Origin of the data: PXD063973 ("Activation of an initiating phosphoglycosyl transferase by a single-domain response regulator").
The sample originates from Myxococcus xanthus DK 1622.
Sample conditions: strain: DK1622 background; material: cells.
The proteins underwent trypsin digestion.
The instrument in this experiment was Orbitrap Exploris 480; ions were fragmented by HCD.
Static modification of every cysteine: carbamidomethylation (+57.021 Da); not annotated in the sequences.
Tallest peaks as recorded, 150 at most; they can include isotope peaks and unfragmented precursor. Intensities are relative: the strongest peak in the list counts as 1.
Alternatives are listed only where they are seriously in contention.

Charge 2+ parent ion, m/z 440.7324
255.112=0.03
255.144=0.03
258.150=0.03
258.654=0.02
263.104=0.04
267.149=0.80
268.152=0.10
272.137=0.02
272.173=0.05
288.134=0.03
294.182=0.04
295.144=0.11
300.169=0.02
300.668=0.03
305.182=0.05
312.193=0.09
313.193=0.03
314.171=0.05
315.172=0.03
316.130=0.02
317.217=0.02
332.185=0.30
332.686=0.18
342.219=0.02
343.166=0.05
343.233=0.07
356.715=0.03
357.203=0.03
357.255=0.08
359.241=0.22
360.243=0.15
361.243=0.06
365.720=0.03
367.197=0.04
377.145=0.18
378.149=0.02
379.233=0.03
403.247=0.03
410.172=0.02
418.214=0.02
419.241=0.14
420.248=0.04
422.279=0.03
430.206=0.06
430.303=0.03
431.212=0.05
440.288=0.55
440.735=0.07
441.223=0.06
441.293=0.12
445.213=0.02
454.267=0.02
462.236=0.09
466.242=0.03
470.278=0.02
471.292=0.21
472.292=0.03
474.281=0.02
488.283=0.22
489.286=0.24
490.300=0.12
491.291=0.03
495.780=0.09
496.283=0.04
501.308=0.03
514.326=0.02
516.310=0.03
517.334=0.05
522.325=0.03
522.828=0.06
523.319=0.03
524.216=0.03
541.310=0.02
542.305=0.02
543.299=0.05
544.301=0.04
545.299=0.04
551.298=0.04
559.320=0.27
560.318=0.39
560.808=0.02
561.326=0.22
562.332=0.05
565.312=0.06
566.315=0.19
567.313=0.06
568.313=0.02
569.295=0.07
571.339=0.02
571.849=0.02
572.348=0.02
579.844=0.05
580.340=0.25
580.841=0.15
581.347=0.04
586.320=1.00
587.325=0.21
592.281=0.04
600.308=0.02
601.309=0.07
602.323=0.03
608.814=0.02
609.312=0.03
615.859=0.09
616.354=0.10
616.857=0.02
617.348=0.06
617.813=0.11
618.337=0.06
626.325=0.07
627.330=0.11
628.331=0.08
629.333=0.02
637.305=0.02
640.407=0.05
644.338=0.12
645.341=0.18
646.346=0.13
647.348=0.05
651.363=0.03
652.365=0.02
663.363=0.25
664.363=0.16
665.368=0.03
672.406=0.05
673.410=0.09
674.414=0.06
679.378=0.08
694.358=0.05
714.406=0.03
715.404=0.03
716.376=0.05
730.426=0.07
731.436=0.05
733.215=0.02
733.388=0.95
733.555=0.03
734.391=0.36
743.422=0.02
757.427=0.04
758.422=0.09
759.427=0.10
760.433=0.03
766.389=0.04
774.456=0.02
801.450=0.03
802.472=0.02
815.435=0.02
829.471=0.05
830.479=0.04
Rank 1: FFDNLPK (95%)
Mods: none
Elemental formula: C43H61N9O11
Cleavages seen: 5 of 6
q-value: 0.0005
Identified fragments: 471.292 (y4); 586.320 (y5); 733.388 (y6); 367.197 (y6(2+)); 295.144 (b2); 410.172 (b3); 524.216 (b4); 637.305 (b5); 454.267 (y4-NH3); 569.295 (y5-NH3); 267.149 (a2); 440.735 (prec(2+)); 377.145 (internal FDN); 268.152 (a2 isotope); 378.149 (internal FDN isotope); 472.292 (y4 isotope); 587.325 (y5 isotope); 734.391 (y6 isotope)